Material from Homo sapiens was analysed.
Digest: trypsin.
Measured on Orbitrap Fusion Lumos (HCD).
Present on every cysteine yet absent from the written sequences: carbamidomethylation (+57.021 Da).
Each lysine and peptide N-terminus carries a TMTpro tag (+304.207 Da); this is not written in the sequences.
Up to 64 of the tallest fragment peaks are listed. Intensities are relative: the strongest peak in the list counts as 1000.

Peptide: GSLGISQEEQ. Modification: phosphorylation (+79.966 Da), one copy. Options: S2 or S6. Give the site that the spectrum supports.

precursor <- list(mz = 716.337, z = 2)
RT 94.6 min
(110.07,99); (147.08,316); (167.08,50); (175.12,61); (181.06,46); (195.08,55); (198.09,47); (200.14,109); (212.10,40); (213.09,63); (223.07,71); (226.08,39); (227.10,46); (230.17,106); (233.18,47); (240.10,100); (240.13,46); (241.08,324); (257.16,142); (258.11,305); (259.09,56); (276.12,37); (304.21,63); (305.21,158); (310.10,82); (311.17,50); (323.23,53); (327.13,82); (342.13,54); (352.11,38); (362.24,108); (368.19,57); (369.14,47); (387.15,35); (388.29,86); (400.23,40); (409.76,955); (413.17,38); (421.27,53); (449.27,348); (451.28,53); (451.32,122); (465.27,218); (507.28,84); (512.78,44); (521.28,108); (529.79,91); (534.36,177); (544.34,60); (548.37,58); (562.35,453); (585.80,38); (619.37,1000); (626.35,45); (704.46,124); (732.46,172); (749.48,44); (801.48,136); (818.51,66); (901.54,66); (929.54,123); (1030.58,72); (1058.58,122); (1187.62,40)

The residue carrying it is S6: GSLGIS[Phospho]QEEQ. b2 at 449.27, b3 at 562.35 and b4 at 619.37 can be explained by S6 but not by S2.

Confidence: 99%
Fragment ions:
147.08 y1
258.11 y2-H2O
259.09 y2-NH3
276.12 y2
305.21 whole tag
362.24 b1
387.15 y3-H2O
421.27 a2
449.27 b2
534.36 a3
544.34 b3-H2O
562.35 b3
619.37 b4
704.46 a5
732.46 b5
801.48 b6-H3PO4
929.54 b7-H3PO4
1058.58 b8-H3PO4
1187.62 b9-H3PO4